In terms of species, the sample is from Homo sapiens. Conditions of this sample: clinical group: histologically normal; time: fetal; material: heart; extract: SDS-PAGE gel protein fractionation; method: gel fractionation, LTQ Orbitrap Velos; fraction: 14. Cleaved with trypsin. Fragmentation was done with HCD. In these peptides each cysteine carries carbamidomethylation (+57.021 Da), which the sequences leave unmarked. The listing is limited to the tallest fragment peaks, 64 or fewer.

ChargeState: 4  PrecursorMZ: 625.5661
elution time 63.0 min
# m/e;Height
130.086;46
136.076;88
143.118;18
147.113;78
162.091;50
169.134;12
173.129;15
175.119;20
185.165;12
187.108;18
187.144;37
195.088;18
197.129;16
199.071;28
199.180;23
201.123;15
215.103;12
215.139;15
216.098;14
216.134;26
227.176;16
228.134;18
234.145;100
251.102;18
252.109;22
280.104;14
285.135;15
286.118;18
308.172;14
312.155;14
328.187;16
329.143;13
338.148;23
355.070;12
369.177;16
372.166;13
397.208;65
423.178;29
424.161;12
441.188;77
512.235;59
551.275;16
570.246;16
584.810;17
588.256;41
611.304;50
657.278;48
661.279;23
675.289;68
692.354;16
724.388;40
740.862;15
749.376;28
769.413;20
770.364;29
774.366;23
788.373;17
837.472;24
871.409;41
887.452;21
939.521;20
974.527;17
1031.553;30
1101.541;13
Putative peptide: [Acetyl]-FNHFSLTLNTNHGHILVDYSK
Confidence: 99%
Modifications: acetylation on the N-terminus; From protein: Glucose-6-phosphate isomerase (GPI, P06744); Location: 37-57; Protein's organism: Homo sapiens; Order not fixed by the main ion series: F1-H3, T7-L8, T10-N11
Peak assignments:
- y1-NH3, 130.086
- immonium Y, 136.076
- y1, 147.113
- a1, 162.091
- internal-SL-CO, 173.129
- internal-VD-CO, 187.108
- internal-LT-CO, 187.144
- internal-HG, 195.088
- internal-LT-H2O, 197.129
- internal-IL-CO, 199.180
- internal-SL, 201.123
- internal-VD, 215.103
- internal-LT, 215.139
- internal-NT, 216.098
- y2-H2O, 216.134
- internal-IL, 227.176
- internal-LN, 228.134
- y2, 234.145
- internal-YS, 251.102
- internal-NH, 252.109
- internal-HF, 285.135
- b2-H2O, 286.118
- internal-GHI, 308.172
- internal-LVD, 328.187
- b5-H2O^2, 329.143
- b5^2, 338.148
- internal-HFS, 372.166
- y3, 397.208
- b3-H2O, 423.178
- b3-NH3, 424.161
- b3, 441.188
- y4, 512.235
- b4-H2O, 570.246
- y10^2, 584.810
- b4, 588.256
- y5, 611.304
- b5-H2O, 657.278
- b5, 675.289
- y12^2, 692.354
- y6, 724.388
- y13-NH3^2, 740.862
- y13^2, 749.376
- b6-H2O, 770.364
- b6, 788.373
- y7, 837.472
- b7-H2O, 871.409
- y8, 974.527
- y9, 1031.553